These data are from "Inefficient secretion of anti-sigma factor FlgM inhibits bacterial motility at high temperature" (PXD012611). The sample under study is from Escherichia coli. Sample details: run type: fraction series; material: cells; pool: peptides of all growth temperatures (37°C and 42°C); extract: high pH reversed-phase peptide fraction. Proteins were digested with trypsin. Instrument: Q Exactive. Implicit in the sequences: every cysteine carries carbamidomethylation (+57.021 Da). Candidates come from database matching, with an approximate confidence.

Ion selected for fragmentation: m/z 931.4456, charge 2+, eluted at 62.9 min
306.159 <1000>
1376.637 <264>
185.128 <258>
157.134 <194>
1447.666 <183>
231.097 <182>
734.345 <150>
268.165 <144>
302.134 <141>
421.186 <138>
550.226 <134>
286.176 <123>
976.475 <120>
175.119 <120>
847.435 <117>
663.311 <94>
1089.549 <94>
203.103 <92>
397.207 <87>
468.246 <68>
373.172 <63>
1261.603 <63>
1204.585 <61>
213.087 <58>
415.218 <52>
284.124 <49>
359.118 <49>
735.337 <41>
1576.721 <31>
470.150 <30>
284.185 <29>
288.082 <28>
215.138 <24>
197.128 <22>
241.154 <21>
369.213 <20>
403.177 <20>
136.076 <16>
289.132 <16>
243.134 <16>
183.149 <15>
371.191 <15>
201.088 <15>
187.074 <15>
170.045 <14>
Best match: ALTEAN[Deamidated]GDIELAIEN[Deamidated]MR, 99%
Mass error: -0.5 ppm
Bonds covered: 14 of 16
Species: Escherichia coli
Measured neutral mass: 1860.877 Da
Marked peaks:
306.159 <1000> "y2"
1376.637 <264> "y12"
185.128 <258> "b2"
157.134 <194> "a2"
1447.666 <183> "y13"
231.097 <182> "internal TE"
734.345 <150> "y6"
268.165 <144> "b3-H2O"
302.134 <141> "internal TEA"
421.186 <138> "y3"
550.226 <134> "y4"
286.176 <123> "b3"
976.475 <120> "y8"
175.119 <120> "y1"
847.435 <117> "y7"
663.311 <94> "y5"
1089.549 <94> "n/a"
203.103 <92> "internal TE-CO"
397.207 <87> "b4-H2O"
468.246 <68> "b5-H2O"
373.172 <63> "n/a"
1261.603 <63> "y11"
1204.585 <61> "y10"
213.087 <58> "internal TE-H2O"
415.218 <52> "b4"
284.124 <49> "internal TEA-H2O"
359.118 <49> "internal AN[Deamidated]GD"
735.337 <41> "n/a"
1576.721 <31> "y14"
470.150 <30> "n/a"
284.185 <29> "n/a"
288.082 <28> "internal N[Deamidated]GD"
215.138 <24> "internal LT"
197.128 <22> "internal LT-H2O"
241.154 <21> "n/a"
369.213 <20> "n/a"
403.177 <20> "y3-H2O"
136.076 <16> "n/a"
289.132 <16> "y2-NH3"
243.134 <16> "internal IE"
183.149 <15> "n/a"
371.191 <15> "n/a"
201.088 <15> "internal EA"
187.074 <15> "n/a"
170.045 <14> "n/a"